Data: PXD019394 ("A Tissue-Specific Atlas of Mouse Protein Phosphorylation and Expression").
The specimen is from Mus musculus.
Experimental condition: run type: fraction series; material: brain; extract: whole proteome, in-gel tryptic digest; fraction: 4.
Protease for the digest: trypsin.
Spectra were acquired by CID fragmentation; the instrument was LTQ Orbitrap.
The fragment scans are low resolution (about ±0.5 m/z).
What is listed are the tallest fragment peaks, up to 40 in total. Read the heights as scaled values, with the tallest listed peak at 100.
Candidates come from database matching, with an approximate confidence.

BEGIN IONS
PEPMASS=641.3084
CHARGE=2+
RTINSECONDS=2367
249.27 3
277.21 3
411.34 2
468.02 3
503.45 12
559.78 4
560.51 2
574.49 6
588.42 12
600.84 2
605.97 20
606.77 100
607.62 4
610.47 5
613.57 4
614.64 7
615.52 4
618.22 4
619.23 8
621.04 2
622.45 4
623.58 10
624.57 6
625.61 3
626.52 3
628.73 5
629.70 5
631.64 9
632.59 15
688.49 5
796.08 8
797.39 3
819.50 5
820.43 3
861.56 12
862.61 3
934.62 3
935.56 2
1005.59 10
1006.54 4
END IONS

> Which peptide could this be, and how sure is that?
YLADMNYVHR (confidence 0.99)

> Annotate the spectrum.
249.27 = a2 | 277.21 = b2 | 411.34 = y3 | 468.02 = y7++ | 503.45 = y8++ | 574.49 = y4 | 632.59 = precursor-H2O++ | 688.49 = y5 | 819.50 = y6 | 820.43 = y6 13C | 934.62 = y7 | 1005.59 = y8 | 1006.54 = y8 13C